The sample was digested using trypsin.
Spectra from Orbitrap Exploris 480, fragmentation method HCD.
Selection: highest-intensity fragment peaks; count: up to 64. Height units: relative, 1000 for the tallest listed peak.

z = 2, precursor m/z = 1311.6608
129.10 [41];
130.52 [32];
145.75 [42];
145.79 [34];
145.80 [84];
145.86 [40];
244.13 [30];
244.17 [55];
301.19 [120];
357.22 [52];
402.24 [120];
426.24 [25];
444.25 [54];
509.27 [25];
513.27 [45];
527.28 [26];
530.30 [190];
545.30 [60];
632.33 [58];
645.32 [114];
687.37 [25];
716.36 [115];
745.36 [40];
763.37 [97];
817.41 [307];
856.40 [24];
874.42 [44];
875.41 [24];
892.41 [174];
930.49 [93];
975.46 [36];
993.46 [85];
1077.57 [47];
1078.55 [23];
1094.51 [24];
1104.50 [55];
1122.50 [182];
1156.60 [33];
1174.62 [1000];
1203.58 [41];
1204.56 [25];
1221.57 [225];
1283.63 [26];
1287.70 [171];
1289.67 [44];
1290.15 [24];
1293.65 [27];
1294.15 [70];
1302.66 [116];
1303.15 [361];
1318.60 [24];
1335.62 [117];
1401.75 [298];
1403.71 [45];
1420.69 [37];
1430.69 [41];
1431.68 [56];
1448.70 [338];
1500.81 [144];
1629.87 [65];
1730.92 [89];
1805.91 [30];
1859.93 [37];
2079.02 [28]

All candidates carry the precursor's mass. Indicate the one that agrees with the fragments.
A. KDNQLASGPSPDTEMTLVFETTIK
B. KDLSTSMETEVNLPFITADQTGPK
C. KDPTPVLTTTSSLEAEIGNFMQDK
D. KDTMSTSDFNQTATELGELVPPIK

B - KDLSTSMETEVNLPFITADQTGPK. Compare the matched b and y ions: 1 for A, 28 for B, 1 for C and 1 for D.

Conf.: 99%
What each peak is: y1-H2O 129.10 | b2 244.13 | y2 244.17 | y3 301.19 | b3 357.22 | y4 402.24 | b4-H2O 426.24 | b4 444.25 | y5-NH3 513.27 | b5-H2O 527.28 | y5 530.30 | b5 545.30 | b6 632.33 | y6 645.32 | y7 716.36 | b7-H2O 745.36 | b7 763.37 | y8 817.41 | b8 892.41 | y9 930.49 | b9-H2O 975.46 | b9 993.46 | y10 1077.57 | a10 1094.51 | b10-H2O 1104.50 | b10 1122.50 | y11-H2O 1156.60 | y11 1174.62 | b11 1221.57 | y12 1287.70 | parent-H2O 2+ 1302.66 | parent-NH3 2+ 1303.15 | b12-NH3 1318.60 | b12 1335.62 | y13 1401.75 | b13-H2O 1430.69 | b13-NH3 1431.68 | b13 1448.70 | y14 1500.81 | y15 1629.87 | y16 1730.92 | b16 1805.91